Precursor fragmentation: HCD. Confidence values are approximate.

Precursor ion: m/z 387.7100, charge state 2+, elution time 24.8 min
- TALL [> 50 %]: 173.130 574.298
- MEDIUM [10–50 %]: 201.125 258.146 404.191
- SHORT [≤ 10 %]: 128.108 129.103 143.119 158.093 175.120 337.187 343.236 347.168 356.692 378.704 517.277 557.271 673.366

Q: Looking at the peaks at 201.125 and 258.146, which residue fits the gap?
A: The two peaks differ by 57.021; this matches glycine (G), residue mass 57.021.

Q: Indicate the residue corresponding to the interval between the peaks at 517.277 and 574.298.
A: The gap equals 57.021 and corresponds to glycine (G), which has a residue mass of 57.021.

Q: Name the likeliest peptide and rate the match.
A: {"TVGIGGDR": "99%"}

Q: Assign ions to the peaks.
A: y1-NH3 158.093, a2 173.130, y1 175.120, b2 201.125, b3 258.146, y7++ 337.187, y3 347.168, precursor-H2O++ 378.704, y4 404.191, y5 517.277, y6-NH3 557.271, y6 574.298, y7 673.366

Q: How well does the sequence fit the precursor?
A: The calculated m/z is 387.7089, so the error is +2.9 ppm.

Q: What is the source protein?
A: EF-hand domain-containing protein 1 (EFHC1, Q5JVL4), residues 44 to 51.

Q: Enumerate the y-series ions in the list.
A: y1, y3, y4, y5, y6 and y7.

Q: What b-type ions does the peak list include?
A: b2 and b3.